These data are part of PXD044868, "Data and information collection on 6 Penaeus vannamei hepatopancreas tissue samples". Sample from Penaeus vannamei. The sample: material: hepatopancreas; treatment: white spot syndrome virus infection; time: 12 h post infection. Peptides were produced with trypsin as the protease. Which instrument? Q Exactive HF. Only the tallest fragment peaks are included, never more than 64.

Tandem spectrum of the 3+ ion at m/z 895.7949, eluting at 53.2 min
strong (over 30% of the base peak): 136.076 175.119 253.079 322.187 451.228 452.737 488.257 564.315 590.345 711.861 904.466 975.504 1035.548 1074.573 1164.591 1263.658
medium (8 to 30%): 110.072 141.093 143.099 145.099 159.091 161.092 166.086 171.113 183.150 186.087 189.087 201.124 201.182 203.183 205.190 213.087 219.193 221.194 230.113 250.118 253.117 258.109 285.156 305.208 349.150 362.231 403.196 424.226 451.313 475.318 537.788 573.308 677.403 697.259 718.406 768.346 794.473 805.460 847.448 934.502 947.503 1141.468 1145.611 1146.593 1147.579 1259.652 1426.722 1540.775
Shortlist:
1) [+304.2054]-GIDQEGAVANYVETEQIIEFR, probability 99%
PTMs: an iTRAQ 8-plex tag on the N-terminus
Explained intensity: 56%
Observed mass: 2684.363 Da
Order not shown by the fragments: none
Marked peaks:
136.076  imm. Y
171.113  int AV
175.119  y1
186.087  int AN
230.113  int QE-28
258.109  int QE
285.156  int VAN
322.187  y2
349.150  int ANY
362.231  b1
451.228  y3
475.318  b2
564.315  y4
590.345  b3
677.403  y5
718.406  b4
805.460  y6
847.448  b5
904.466  b6
934.502  y7
975.504  b7
1035.548  y8
1074.573  b8
1145.611  b9
1164.591  y9
1259.652  b10
1263.658  y10
1426.722  y11
1540.775  y12